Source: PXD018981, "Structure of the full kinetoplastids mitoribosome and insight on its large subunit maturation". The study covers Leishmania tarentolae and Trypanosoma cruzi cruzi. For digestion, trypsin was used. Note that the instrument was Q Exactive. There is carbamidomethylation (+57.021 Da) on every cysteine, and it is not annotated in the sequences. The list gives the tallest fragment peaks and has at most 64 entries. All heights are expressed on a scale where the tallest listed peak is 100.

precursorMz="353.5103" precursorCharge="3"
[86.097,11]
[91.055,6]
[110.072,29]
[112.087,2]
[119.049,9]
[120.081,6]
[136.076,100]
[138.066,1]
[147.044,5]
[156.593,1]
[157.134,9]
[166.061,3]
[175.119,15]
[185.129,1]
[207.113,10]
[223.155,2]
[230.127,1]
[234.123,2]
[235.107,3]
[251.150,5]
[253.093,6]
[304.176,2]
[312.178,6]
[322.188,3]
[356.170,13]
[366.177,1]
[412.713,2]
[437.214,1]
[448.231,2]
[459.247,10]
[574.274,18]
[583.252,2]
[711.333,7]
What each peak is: y(1) = 175.119, y(2) = 312.178, y(2)^2 = 156.593, y(3) = 459.247, y(3)^2 = 230.127, y(4) = 574.274, y(5) = 711.333, y(5)^2 = 356.170, y(6)^2 = 412.713, y(7)^2 = 448.231, b(2) = 235.107, b(4)-H2O^2 = 234.123, a(2) = 207.113, internal AL-CO = 157.134, internal AL = 185.129, internal LH-CO = 223.155, internal LH = 251.150, internal HD = 253.093, internal ALH = 322.188, internal LHD = 366.177, internal ALHD = 437.214, immonium L/I = 86.097, immonium H = 110.072, immonium R-NH3 = 112.087, immonium F = 120.081, immonium Y = 136.076
Call: YALHDFHR
Assignment confidence: confident, 99%
Mods: none; Chemical formula: C49H67N15O12; Error: -0.3 ppm; Matched intensity: 91%; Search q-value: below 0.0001; Species: Leishmania tarentolae; Measured neutral mass: 1057.509 Da